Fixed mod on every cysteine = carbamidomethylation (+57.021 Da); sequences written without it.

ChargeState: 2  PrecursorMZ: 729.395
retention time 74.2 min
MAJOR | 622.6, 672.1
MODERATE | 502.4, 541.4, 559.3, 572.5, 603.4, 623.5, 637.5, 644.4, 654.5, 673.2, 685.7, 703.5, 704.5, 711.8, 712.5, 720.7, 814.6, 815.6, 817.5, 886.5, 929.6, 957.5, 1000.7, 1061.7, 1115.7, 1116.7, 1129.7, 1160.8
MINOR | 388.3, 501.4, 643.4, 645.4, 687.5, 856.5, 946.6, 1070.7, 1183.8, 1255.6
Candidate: DVKDADEIALIQK (prob. 99%)
Molecular formula: C63H108N16O23
Intensity explained: 58%
Bonds covered: 11 of 12
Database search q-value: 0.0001
Precursor neutral mass: 1456.775 Da
Interpreted peaks:
388.3 y3
501.4 y4 or a5
572.5 y5
622.6 y11++
644.4 b6
645.4 b6 iso1
672.1 y12++
685.7 y6
720.7 precursor-H2O++
814.6 y7
886.5 b8
929.6 y8
957.5 b9
1000.7 y9
1070.7 b10
1115.7 y10
1116.7 y10 iso1
1183.8 b11

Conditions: The sample under study is from Staphylococcus aureus subsp. aureus str. Newman. Protease used: trypsin. For these spectra the fragmentation method was CID. Fragment masses are of low resolution, good to about 0.5 m/z.